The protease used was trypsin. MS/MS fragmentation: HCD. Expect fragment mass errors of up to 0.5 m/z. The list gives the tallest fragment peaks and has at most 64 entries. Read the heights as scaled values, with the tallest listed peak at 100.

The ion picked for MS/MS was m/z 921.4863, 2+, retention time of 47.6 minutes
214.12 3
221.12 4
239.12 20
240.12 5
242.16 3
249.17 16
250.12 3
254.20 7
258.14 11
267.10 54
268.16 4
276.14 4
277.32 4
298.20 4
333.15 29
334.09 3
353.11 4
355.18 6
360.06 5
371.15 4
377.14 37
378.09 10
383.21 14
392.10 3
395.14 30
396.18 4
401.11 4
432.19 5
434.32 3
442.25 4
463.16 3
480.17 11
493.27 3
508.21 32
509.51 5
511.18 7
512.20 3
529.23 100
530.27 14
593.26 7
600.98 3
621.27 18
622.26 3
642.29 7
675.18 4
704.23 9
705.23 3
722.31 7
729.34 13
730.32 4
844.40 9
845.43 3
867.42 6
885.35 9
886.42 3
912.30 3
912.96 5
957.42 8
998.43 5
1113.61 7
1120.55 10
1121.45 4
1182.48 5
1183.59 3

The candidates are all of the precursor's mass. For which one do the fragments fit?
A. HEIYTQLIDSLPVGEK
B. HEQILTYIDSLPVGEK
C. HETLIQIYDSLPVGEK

Option B: HEQILTYIDSLPVGEK. b and y ions matched in the spectrum: 13 for A, 18 for B and 13 for C.

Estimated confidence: almost certain, 99%
Fragment assignments: y5 529.23, b2 267.10, b3-H2O 377.14, b4 508.21, b3 395.14, y3 333.15, a2 239.12, b5 621.27, b2-H2O 249.17, y5 M+1 530.27, y7 729.34, a4 480.17, y2-H2O 258.14, y10 1120.55, y8 844.40, b6-H2O 704.23, b7 885.35, y9 957.42, y6 642.29, y5-H2O 511.18, b6 722.31, b9 1113.61, a5 593.26, b7-H2O 867.42, b10-H2O 1182.48, y4 432.19, b8 998.43, b3 M+1 396.18, y2 276.14, y10 M+1 1121.45, y7 M+1 730.32, b7 M+1 886.42, b5 M+1 622.26, y8 M+1 845.43